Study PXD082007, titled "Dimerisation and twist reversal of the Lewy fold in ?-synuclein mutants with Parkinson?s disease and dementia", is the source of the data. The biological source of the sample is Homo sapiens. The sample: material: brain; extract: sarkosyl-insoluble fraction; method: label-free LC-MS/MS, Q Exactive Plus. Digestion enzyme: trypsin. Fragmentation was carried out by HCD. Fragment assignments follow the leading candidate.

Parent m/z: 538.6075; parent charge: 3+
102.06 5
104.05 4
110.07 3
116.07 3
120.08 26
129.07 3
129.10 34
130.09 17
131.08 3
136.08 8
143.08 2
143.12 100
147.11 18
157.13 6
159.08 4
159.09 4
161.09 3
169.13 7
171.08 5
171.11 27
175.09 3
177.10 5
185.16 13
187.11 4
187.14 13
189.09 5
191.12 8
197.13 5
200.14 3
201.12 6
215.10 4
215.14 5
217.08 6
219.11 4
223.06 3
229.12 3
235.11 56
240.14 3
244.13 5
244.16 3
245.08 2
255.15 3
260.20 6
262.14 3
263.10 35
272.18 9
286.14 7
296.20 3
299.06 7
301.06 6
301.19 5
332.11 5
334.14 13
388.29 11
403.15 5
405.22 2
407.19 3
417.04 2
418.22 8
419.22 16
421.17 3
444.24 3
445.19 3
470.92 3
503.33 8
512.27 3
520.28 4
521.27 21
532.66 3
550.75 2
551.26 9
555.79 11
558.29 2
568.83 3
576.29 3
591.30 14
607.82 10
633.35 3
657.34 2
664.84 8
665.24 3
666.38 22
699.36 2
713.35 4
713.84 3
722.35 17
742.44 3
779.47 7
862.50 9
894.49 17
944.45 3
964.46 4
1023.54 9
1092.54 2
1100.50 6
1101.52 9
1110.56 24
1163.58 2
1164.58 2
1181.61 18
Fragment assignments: 147.11 -> y1; 260.20 -> y2; 388.29 -> y3; 666.38 -> y5; 779.47 -> y6; 894.49 -> y7; 1023.54 -> y8; 512.27 -> y8(2+); 1110.56 -> y9; 555.79 -> y9(2+); 1181.61 -> y10; 591.30 -> y10(2+); 664.84 -> y11(2+); 722.35 -> y12(2+); 171.11 -> b2; 286.14 -> b3; 129.10 -> y1-H2O; 130.09 -> y1-NH3; 1163.58 -> y10-H2O; 1164.58 -> y10-NH3; 713.35 -> y12-H2O(2+); 713.84 -> y12-NH3(2+); 143.12 -> a2; 131.08 -> internal AS-CO; 159.08 -> internal AS; 187.11 -> internal VD-CO; 189.09 -> internal SE-CO; 191.12 -> internal FA-CO; 201.12 -> internal DI-CO; 215.10 -> internal VD; 217.08 -> internal SE; 219.11 -> internal FA; 229.12 -> internal DI; 235.11 -> internal DF-CO; 244.13 -> internal DK; 245.08 -> internal ED; 263.10 -> internal DF; 332.11 -> internal SED; 334.14 -> internal DFA; 407.19 -> internal YDK; 421.17 -> internal DFAS; 445.19 -> internal SEDI; 520.28 -> internal IYDK; 102.06 -> immonium E; 120.08 -> immonium F; 136.08 -> immonium Y
Best candidate: AVDFASEDIYDKIK
Estimated confidence: 99%
Modified residues: none
Explained intensity: 68%
Protein: Very-long-chain 3-oxoacyl-CoA reductase (HSD17B12, Q53GQ0)
Position in protein: 106-119
Species: Homo sapiens